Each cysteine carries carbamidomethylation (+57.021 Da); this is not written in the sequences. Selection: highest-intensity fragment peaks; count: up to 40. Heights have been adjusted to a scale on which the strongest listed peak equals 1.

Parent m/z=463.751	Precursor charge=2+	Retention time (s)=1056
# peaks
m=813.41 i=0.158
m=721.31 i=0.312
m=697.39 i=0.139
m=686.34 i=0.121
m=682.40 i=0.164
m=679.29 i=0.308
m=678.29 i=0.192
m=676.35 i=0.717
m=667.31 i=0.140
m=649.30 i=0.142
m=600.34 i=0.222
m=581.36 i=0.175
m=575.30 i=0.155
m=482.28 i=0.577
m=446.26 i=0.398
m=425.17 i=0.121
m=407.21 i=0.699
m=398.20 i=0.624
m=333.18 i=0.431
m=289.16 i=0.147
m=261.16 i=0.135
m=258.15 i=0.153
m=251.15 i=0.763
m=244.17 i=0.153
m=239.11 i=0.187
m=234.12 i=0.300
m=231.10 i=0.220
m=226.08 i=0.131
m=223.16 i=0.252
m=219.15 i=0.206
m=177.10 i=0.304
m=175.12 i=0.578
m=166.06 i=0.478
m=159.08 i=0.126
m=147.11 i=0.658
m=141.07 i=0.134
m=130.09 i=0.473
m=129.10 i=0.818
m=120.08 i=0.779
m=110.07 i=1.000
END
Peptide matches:
1. HLTEDALK 0.75
2. LHTEDALK 0.25
Two adjacent residues could be the other way round.
Peak assignments, taking the likeliest candidate: 110.07 (imm H), 129.10 (y1-18), 130.09 (y1-17), 147.11 (y1), 223.16 (a2), 251.15 (b2), 446.26 (y4), 575.30 (y5), 649.30 (b6-18), 667.31 (b6), 676.35 (y6)

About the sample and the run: In terms of species, the sample is from Homo sapiens. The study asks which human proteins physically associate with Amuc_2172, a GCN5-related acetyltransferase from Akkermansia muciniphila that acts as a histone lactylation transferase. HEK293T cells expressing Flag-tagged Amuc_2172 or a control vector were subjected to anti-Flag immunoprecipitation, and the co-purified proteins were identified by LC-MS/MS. Sample conditions: strain: HEK293T; material: cells; genotype: overexpression of Flag-tagged Amuc_2172; treatment: bait: Flag-Amuc_2172; extract: anti-Flag immunoprecipitation. Digest: trypsin. Spectra from Orbitrap Fusion Lumos, fragmentation method HCD.